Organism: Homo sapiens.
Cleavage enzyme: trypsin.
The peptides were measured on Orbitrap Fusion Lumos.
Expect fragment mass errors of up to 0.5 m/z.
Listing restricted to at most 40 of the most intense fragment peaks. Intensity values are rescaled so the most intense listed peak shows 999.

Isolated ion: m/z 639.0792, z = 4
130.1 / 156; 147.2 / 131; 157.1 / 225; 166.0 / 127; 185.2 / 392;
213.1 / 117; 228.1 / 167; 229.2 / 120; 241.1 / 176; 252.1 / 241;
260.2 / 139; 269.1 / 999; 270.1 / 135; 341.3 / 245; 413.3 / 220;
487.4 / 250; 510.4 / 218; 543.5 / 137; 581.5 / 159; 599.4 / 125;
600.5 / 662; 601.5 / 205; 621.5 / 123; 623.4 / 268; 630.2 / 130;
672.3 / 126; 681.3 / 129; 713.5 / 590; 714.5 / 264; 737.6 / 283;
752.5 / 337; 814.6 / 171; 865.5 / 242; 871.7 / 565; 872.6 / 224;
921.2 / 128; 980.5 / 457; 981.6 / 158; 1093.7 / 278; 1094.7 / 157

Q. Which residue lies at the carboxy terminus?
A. Lysine, symbol K.

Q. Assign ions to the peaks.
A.
y1 +K: 147.2
y2 +L: 260.2
y4 +NL: 487.4
y5 +I: 600.5
y6 +L: 713.5
y17 2+: 980.5
b2 +MH: 269.1
b6: 681.3
b6 2+: 341.3
b14 2+: 814.6
b14 3+: 543.5
b15 2+ +N: 871.7
b15 3+: 581.5
b16 2+ +V: 921.2
y1-NH3: 130.1
a2 or b4 2+: 241.1
y5 isotope: 601.5
y6 isotope: 714.5

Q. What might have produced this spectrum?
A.
1. MHPDLSPHLHTEECNVLINLLK	99%